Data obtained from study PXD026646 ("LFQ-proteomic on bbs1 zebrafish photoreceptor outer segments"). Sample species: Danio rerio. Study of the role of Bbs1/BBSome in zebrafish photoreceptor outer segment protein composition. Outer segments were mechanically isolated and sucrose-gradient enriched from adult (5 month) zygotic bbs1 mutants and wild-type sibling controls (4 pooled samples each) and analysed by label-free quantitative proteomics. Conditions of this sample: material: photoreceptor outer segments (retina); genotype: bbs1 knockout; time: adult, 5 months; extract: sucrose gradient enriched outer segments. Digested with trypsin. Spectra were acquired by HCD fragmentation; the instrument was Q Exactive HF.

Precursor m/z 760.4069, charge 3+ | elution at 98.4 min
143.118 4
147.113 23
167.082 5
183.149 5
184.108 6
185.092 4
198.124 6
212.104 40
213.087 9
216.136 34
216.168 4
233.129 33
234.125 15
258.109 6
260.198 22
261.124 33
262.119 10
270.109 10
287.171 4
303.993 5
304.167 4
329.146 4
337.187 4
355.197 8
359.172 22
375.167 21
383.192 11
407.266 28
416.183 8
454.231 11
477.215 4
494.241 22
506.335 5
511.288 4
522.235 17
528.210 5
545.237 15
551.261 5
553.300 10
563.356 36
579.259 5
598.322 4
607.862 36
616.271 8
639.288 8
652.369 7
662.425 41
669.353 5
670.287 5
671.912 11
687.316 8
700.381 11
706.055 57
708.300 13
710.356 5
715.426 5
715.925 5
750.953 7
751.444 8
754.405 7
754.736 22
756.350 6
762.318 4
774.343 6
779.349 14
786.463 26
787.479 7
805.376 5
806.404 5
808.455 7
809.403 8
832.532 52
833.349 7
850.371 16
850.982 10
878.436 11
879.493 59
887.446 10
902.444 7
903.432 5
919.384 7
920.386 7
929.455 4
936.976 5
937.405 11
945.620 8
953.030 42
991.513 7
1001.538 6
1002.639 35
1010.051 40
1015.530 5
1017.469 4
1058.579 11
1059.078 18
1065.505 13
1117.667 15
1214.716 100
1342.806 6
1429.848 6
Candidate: YPNFGEAASKPDGLAVVGVFLK
Match confidence: very strong, 99%
Calculated mass: 2278.1998 Da
Precursor mass error: -0.4 ppm
Explained intensity: 85%
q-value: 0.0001
Organism: Danio rerio
Labelled peaks:
ion	m/z
y12	1214.72
y18(2+)	879.49
y21(3+)	706.06
y8	832.53
y19(2+)	953.03
y6	662.43
y20(2+)	1010.05
int PN	212.10
y12(2+)	607.86
y5	563.36
y10	1002.64
int SK	216.14
a2	233.13
b2	261.12
y3	407.27
y16(2+)	786.46
y1	147.11
a4	494.24
y2	260.20
int PNF	359.17
parent-17(3+)	754.74
b3	375.17
y21(2+) M+1	1059.08
b4	522.24
b8	850.37
int NF-28	234.13
y11	1117.67
int PNFGE	545.24
b6	708.30
b10	1065.51
b9	937.41
b18-18(2+)	878.44
y21(2+)	1058.58
int PDGL	383.19
y13(2+)	671.91
int PDGLA	454.23
int PDGLAV	553.30
y17(2+)	850.98
int PDG	270.11
b18(2+)	887.45
int NF	262.12
int PD	213.09
y9	945.62
b12(2+)	639.29
int PNFGEA	616.27
b16(2+)	809.40
parent-18(3+)	754.41
b9-17	920.39
b8-17	833.35
int PN-28	184.11
y20-17(2+)	1001.54
int SK-18	198.12
y14	1429.85
int GEA	258.11
y13	1342.81
y14(2+) M+1	715.93
y14(2+)	715.43
b5	579.26
a5	551.26
y4	506.34
b19(2+)	936.98
b7-17	762.32
int ASK	287.17
int GVF	304.17
int GEAA	329.15
int PD-28	185.09